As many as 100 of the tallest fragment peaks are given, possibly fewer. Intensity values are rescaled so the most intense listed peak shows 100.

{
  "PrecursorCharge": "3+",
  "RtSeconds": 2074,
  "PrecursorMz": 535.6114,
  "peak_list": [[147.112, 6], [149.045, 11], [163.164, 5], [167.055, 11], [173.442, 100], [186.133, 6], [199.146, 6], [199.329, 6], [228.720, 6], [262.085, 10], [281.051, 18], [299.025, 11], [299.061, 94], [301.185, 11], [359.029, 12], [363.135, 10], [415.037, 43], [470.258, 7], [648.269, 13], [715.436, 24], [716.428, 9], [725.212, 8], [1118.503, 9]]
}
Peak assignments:
147.112 y1
715.436 y7
262.085 b2
363.135 b3
648.269 b6
Candidates: {"M(ox)NTLGDLEGALEVVK": 0.90}
Modifications: oxidation on M1
Elemental formula: C68H117N17O25S
Calculated mass: 1603.8127 Da
Precursor mass error: -0.2 ppm
Explained intensity: 14%
Cleavages seen: 5 of 14
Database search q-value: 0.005
Source protein: CO-methylating acetyl-CoA synthase (CD630_07280, Q189S5)
Residues: 55-69

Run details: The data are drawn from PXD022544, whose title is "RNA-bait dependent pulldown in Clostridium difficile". Sample: Clostridioides difficile 630. Experimental condition: strain: 630; material: cell lysate; extract: RNA-bait pull-down eluate (streptavidin beads). The peptides come from proteins digested with trypsin. How were the spectra acquired? On Orbitrap Fusion, using HCD.